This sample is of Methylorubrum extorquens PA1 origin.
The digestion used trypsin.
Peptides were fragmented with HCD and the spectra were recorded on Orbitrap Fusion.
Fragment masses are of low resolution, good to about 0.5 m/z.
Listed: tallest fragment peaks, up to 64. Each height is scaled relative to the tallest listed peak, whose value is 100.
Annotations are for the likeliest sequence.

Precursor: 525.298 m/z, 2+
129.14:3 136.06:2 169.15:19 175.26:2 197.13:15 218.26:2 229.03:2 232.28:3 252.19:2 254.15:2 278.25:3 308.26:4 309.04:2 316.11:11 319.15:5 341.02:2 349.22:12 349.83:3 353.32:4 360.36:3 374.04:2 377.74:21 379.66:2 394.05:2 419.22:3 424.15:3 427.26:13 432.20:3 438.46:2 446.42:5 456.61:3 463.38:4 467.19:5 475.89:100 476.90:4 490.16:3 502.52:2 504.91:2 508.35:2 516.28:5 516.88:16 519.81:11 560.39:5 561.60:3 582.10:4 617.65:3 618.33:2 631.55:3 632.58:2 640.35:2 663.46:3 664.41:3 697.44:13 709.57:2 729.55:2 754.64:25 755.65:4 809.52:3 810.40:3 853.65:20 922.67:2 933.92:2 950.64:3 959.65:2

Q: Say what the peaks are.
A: y1+ (175.26); y2+ (232.28); y4+ (446.42); y5+ (560.39); y6+ (697.44); y6++ (349.22); y7+ (754.64); y7++ (377.74); y8+ (853.65); y8++ (427.26); y9+ (950.64); y9++ (475.89); b2+ (197.13); b4+ (353.32); b3-H2O+ (278.25); a2+ (169.15); y7+ iso1 (755.65)

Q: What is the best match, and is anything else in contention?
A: VPVGHNTLGR (confidence 99%)

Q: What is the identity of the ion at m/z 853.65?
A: The peak at m/z 853.65 is assigned to y8+, which represents the last 8 residues (VGHNTLGR), charge 1+.

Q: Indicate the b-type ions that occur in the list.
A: b2 and b4.

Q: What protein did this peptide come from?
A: ATP synthase subunit beta (atpD, A0A1S1P256), residues 88 to 97.